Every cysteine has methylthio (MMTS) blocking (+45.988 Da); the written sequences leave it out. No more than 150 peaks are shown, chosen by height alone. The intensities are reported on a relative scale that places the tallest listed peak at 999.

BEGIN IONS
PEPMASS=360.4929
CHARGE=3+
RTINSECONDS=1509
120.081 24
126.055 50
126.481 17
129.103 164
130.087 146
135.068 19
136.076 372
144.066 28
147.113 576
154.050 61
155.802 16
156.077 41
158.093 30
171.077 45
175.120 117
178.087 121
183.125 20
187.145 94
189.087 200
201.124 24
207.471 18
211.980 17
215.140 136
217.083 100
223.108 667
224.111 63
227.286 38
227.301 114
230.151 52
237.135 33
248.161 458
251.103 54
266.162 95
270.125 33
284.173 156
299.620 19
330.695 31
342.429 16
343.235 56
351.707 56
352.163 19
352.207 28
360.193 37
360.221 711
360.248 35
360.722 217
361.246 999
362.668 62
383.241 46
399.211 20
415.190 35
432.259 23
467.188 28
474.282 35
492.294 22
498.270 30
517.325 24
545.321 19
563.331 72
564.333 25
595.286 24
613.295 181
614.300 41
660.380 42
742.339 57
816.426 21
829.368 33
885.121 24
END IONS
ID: SYSEDDVHK
Reliability: 99%
PTMs: none; Molecular formula: C45H66N12O19; Matched intensity: 44%; Backbone bonds with an ion: 7 of 8; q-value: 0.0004; Observed mass: 1078.457 Da; Order not shown by the fragments: S1-Y2
What each peak is:
* 129.103 = y1-H2O+
* 130.087 = y1-NH3+
* 136.076 = immonium Y
* 147.113 = y1+
* 189.087 = internal-SE-CO
* 217.083 = internal-SE
* 223.108 = a2+
* 224.111 = a2+ isotope
* 237.135 = internal-VH
* 251.103 = b2+
* 266.162 = y2-H2O+
* 284.173 = y2+
* 352.163 = internal-DVH
* 362.668 = y6-H2O++
* 383.241 = y3+
* 415.190 = y7++
* 467.188 = b8++
* 498.270 = y4+
* 595.286 = y5-H2O+
* 613.295 = y5+
* 614.300 = y5+ isotope
* 742.339 = y6+
* 829.368 = y7+

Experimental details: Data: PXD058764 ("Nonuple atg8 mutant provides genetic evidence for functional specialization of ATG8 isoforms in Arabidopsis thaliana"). Material from Arabidopsis thaliana was analysed. Conditions of this sample: strain: Col-0; material: seedlings, 7-day-old; extract: streptavidin pull-down of biotinylated proteins, on-bead trypsin digest. Proteins were digested with trypsin. The spectra come from Orbitrap Exploris 480, and fragmentation was by HCD.